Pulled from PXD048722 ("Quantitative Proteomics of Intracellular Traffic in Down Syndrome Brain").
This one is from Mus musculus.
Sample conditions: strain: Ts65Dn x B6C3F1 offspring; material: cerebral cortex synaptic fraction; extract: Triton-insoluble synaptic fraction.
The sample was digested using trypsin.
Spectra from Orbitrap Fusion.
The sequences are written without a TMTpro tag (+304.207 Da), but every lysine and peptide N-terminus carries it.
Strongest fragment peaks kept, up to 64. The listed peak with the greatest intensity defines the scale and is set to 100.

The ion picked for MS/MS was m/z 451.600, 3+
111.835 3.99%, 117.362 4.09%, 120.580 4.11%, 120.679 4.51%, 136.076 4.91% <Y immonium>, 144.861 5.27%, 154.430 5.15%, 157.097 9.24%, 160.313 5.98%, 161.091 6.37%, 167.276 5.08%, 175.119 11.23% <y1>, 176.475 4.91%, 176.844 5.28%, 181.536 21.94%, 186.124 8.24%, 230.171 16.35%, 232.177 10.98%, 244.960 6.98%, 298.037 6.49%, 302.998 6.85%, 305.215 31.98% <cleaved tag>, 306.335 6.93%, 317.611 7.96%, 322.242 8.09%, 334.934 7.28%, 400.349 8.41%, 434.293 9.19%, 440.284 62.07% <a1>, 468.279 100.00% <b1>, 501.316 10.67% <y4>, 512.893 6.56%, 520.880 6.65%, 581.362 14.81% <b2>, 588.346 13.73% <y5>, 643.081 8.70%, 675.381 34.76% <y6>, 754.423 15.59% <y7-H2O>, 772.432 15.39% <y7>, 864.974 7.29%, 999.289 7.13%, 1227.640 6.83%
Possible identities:
* YIPSSLNVR (99%)
Modified residues: only the fixed ones
Formula: C55[13C]7H102N14[15N]2O17
Calculated mass: 1351.7784 Da
Intensity explained: 58%
Backbone bonds with an ion: 6 of 8
From protein: Leucine-rich repeat transmembrane protein FLRT2 (Flrt2, Q8BLU0)
Order taken from the database: L6-V8